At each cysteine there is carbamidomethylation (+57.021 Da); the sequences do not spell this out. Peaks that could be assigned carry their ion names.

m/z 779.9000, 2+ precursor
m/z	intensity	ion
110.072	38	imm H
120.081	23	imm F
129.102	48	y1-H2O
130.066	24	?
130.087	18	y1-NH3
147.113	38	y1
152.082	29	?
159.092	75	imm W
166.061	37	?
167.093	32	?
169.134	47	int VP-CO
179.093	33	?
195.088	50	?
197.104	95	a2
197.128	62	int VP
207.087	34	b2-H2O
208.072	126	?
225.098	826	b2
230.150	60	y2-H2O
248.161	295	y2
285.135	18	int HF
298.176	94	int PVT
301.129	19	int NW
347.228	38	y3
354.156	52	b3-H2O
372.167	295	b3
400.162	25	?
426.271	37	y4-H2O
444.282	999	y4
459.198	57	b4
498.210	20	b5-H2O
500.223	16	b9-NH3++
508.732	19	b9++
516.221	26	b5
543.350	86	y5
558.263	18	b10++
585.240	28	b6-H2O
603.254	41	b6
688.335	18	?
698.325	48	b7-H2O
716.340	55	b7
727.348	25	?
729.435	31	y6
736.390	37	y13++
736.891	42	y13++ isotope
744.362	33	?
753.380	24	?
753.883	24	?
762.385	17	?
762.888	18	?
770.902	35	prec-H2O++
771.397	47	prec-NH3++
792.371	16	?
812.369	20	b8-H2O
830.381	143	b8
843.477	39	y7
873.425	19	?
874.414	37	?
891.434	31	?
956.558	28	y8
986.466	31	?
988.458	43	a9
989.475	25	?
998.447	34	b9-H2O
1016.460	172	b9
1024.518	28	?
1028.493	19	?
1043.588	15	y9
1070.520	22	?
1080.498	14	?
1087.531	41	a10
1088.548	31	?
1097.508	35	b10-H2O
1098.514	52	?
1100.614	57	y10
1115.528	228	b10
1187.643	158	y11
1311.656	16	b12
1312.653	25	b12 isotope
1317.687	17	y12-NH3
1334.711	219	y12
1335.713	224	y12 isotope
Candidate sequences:
- SHFSGSLNWVPVTK	90%
Elemental formula: C72H107N19O20
Error: -5.5 ppm
Taxon: Homo sapiens
Order not fixed by the main ion series: none

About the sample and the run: Sample from Homo sapiens. Frag. method: HCD.